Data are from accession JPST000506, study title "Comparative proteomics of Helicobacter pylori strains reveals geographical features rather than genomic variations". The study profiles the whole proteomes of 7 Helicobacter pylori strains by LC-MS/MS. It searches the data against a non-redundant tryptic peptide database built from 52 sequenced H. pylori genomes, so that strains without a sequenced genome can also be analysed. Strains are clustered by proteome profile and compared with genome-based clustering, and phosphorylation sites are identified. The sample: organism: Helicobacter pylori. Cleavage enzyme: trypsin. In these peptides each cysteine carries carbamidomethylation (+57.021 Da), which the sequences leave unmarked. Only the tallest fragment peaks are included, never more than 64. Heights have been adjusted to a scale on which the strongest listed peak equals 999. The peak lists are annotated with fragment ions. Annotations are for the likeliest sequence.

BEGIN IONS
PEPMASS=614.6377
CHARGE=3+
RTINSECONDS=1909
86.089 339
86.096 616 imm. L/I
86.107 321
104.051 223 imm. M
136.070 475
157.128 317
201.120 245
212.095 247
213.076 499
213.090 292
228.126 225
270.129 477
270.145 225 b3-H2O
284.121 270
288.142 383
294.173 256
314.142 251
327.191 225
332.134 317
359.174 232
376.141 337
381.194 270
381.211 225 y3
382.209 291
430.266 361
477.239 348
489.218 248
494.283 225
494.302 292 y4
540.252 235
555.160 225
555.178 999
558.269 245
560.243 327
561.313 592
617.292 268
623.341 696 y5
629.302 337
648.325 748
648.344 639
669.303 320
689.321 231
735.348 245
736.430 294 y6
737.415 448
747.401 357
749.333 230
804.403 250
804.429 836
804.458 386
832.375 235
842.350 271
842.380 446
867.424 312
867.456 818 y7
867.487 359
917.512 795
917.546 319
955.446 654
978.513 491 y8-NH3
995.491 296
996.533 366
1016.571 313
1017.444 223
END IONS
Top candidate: SSIAPDYLQMIELSFK
Certainty: fairly confident
Alternatives: n/a
Modifications: none; Molecular formula: C84H132N18O26S; Mass error: -20.0 ppm; Explained intensity: 16%; Cleavages seen: 5 of 15; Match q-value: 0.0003; Order not fixed by the main ion series: S1-Q9, S14-K16